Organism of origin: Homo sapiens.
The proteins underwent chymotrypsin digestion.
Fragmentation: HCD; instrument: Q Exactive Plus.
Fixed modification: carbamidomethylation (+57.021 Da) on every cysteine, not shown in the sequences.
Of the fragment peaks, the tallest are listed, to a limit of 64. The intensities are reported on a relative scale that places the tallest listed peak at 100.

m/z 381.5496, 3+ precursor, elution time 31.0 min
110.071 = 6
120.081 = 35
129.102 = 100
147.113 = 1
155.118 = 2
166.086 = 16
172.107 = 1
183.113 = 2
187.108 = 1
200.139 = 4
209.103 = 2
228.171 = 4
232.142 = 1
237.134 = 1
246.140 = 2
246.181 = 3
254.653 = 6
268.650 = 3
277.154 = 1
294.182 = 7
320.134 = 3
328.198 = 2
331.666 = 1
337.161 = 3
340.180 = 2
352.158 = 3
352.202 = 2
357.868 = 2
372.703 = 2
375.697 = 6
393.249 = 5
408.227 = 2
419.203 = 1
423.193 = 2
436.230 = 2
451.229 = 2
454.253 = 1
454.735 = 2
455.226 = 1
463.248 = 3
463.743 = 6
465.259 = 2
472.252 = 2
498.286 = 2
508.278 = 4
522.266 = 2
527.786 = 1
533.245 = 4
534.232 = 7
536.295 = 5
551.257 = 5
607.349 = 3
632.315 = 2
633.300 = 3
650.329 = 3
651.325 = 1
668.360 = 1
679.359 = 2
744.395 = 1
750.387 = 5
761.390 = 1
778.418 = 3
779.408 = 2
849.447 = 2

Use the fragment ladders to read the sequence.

Neutral precursor mass: 1141.627 Da, from m/z 381.5496 at charge 3+.

y ladder, starting at 19.018 for water plus a proton, read from the C-terminus:
y1 166.086: +147.068 = F
y2 294.182: +128.096 = K
y3 393.249: +99.067 = V
y4 508.278: +115.029 = D
y5 607.349: +99.071 = V
y6 744.395: +137.046 = H
Last y -> MH+ (whole peptide): 398.24 = residues left unassigned

Reading from the N-terminal end, the b series starts at a proton (1.007):
b2 200.139: +199.132 = a gap that fits A + K (order open)
b3 328.198: +128.059 = Q
b5 536.295: +208.097 = a gap that fits A + H (order open)
b7 750.387: +214.092 = a gap that fits D + V (order open)
b8 849.447: +99.060 = V
Difference between MH+ less water and the last b ion: 275.18 = a gap that fits F + K (order open)

Joining the ladders at b 328.198 and y 744.395: 71.05 = A

So far the sequence reads <gap 199.132>QAHVDVKF, with masses in place of the unread parts.

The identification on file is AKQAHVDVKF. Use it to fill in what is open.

AK weighs 199.132, for the gap of 199.132.
The whole peptide comes to 1141.624 Da, against 1141.627 measured.

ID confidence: 0.99
Fragment annotation: y1 (166.086) | y2 (294.182) | y3 (393.249) | y4 (508.278) | y5 (607.349) | y6 (744.395) | y6(2+) (372.703) | y7(2+) (408.227) | y8(2+) (472.252) | y9(3+) (357.868) | b2 (200.139) | b3 (328.198) | b5 (536.295) | b5(2+) (268.650) | b7 (750.387) | b7(2+) (375.697) | b8 (849.447) | y2-NH3 (277.154) | y8-H2O(2+) (463.248) | y8-NH3(2+) (463.743) | y9-NH3(2+) (527.786) | b2-NH3 (183.113) | internal-QAH (337.161) | internal-QAHV (436.230) | internal-HVDV (451.229) | internal-KQAH (465.259) | imm. H (110.071) | imm. F (120.081)